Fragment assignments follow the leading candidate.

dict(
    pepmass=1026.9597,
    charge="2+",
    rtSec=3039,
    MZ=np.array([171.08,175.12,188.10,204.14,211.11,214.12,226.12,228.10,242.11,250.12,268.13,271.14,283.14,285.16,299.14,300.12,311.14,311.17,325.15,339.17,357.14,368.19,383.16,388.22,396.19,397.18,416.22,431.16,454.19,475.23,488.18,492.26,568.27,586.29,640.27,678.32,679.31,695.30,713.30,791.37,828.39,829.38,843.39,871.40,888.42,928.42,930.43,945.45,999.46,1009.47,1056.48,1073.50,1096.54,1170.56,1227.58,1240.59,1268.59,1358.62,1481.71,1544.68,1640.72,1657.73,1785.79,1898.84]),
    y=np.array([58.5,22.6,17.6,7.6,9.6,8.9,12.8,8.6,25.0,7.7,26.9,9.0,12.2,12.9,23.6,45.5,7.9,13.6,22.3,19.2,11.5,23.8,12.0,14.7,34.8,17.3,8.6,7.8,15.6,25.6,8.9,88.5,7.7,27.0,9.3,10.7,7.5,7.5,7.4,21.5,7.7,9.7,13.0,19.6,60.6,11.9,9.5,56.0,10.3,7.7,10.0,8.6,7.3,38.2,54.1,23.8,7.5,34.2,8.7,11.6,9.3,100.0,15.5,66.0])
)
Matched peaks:
1657.73 → y16+
492.26 → y4+
1898.84 → y19+
888.42 → y8+
171.08 → int P(+15.99)G
945.45 → y9+
1227.58 → y12+
300.12 → int P(+15.99)GE
1170.56 → y11+
396.19 → b5+
1358.62 → y13+
268.13 → b3+
475.23 → y4-NH3+
242.11 → int P(+15.99)GA
368.19 → a5+
299.14 → int GAP(+15.99)G
175.12 → y1+
325.15 → b4+
791.37 → y7+
871.40 → y8-NH3+
339.17 → int PP(+15.99)GA
1785.79 → y18+
226.12 → int PQ
283.14 → int GPQ
928.42 → y9-NH3+
1544.68 → y15+
357.14 → int GEP(+15.99)G
678.32 → y6+
1056.48 → y10-NH3+
211.11 → int PP(+15.99)
1640.72 → y16-NH3+
488.18 → int P(+15.99)GEMG
1073.50 → y10+
431.16 → int P(+15.99)GEM
250.12 → b3-H2O+
695.30 → b8+
Best match: GPP(+15.99)GAP(+15.99)GEMGPQGPP(+15.99)GEP(+15.99)GFR (prob. 65%); or GP(+15.99)PGAP(+15.99)GEMGPQGPP(+15.99)GEP(+15.99)GFR (prob. 10%); or other (prob. 25%)
Precursor neutral mass: 2051.905 Da

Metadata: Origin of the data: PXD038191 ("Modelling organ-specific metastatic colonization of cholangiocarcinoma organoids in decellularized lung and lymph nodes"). Source organism: Homo sapiens. Recorded for this sample: material: decellularized lung tissue. Peptides were produced with trypsin as the protease. Data were collected with HCD fragmentation on Orbitrap Fusion Lumos.